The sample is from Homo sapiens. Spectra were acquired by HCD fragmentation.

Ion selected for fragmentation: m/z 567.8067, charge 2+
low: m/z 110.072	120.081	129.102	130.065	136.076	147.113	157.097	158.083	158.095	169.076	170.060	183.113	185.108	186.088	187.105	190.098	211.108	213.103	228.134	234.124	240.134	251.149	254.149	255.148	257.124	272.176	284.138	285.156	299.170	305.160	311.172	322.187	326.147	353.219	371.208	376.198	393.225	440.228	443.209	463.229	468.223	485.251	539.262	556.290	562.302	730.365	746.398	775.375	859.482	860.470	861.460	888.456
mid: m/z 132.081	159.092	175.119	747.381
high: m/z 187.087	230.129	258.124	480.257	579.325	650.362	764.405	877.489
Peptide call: AWINAVSAFR, 0.99
Modifications: none; Theoretical neutral mass: 1133.5982 Da; Error: +0.6 ppm; Observed mass: 1133.599 Da
Assignments: 120.081: F immonium, 158.095: y(1)-NH3, 159.092: W immonium, 175.119: y(1), 186.088: int NA, 228.134: int IN, 230.129: a(2), 258.124: b(2), 285.156: int NAV, 299.170: int INA, 305.160: y(2)-NH3, 322.187: y(2), 371.208: b(3), 376.198: y(3)-NH3, 393.225: y(3), 463.229: y(4)-NH3, 468.223: b(4)-NH3, 480.257: y(4), 485.251: b(4), 539.262: b(5)-NH3, 556.290: b(5), 562.302: y(5)-NH3, 579.325: y(5), 650.362: y(6), 746.398: y(7)-H2O, 747.381: y(7)-NH3, 764.405: y(7), 859.482: y(8)-H2O, 860.470: y(8)-NH3, 877.489: y(8)